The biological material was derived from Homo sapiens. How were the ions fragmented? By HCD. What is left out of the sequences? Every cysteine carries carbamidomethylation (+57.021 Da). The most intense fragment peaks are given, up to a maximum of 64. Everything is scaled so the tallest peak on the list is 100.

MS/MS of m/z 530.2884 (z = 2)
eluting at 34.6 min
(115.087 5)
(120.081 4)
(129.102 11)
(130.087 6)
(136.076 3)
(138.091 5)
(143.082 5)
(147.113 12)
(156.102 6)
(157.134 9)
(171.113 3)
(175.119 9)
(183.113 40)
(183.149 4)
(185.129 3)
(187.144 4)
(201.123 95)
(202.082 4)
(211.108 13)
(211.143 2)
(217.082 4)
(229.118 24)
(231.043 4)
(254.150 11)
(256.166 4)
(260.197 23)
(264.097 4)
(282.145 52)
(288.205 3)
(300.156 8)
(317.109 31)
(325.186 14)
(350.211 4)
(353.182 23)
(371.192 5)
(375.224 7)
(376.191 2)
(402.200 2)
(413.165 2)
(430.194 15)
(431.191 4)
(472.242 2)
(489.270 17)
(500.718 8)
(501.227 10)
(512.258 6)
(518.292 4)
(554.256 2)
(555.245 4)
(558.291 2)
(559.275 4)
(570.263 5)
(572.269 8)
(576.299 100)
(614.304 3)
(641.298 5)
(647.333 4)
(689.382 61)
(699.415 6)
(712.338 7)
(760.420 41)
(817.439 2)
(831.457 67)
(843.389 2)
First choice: Q[Deamidated]VAAISNDLK
ID confidence: near certain, 99%
Other candidates: none found
Modifications: deamidation on Q1; Formula: C45H78N12O17; Monoisotopic mass: 1058.5608 Da; Precursor mass error: +1.4 ppm; Explained intensity: 76%; Backbone bonds with an ion: 8 of 9; Protein match: Neurofilament light polypeptide (NEFL, P07196); Protein's organism: Homo sapiens; Order not fixed by the main ion series: Q1-V2
Peak annotations: int. AA-CO = 115.087 | y1-H2O = 129.102 | y1-NH3 = 130.087 | int. AA = 143.082 | y1 = 147.113 | int. AI-CO = 157.134 | int. VA = 171.113 | int. AI = 185.129 | a2 = 201.123 | int. SN = 202.082 | b2-H2O = 211.108 | b2 = 229.118 | int. AAI = 256.166 | y2 = 260.197 | b3-H2O = 282.145 | b3 = 300.156 | int. SND = 317.109 | b4-H2O = 353.182 | b4 = 371.192 | y3 = 375.224 | int. ISND = 430.194 | y4-NH3 = 472.242 | y4 = 489.270 | y5-H2O = 558.291 | y5-NH3 = 559.275 | y5 = 576.299 | y6 = 689.382 | y7 = 760.420 | y8 = 831.457